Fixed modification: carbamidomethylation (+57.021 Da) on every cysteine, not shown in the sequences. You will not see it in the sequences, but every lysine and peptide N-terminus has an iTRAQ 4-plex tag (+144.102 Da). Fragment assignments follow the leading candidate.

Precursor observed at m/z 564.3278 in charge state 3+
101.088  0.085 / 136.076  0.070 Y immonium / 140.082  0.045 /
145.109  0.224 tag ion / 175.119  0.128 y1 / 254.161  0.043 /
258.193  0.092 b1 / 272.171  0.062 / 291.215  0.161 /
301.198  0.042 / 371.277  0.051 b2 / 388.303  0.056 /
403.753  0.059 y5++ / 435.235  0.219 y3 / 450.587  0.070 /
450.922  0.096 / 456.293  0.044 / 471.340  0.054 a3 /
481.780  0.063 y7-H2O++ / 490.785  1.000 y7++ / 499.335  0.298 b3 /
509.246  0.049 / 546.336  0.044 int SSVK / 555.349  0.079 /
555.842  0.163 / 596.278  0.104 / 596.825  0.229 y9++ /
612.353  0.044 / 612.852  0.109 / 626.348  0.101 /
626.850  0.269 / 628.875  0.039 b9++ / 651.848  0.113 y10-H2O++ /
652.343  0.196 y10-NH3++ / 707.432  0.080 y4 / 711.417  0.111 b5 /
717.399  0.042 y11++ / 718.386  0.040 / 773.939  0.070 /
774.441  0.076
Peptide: LIQPDSSVKPYR [confident]
Modified residues: only the fixed ones
Matched intensity: 63%
Protein match: Fibrinogen beta chain (FGB, P02675)
Position in protein: 256-267
Protein's organism: Homo sapiens
Termini: one end was not made by the enzyme
Order not shown by the fragments: P4-D5, P10-Y11

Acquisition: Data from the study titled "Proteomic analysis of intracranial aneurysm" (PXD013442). Origin (species): Homo sapiens. Recorded for this sample: material: brain vessel tissue; groups in itraq mix: control and three intracranial aneurysm subgroups (pooled). The peptides result from digestion with trypsin. Precursors were fragmented using HCD; instrument: LTQ Orbitrap.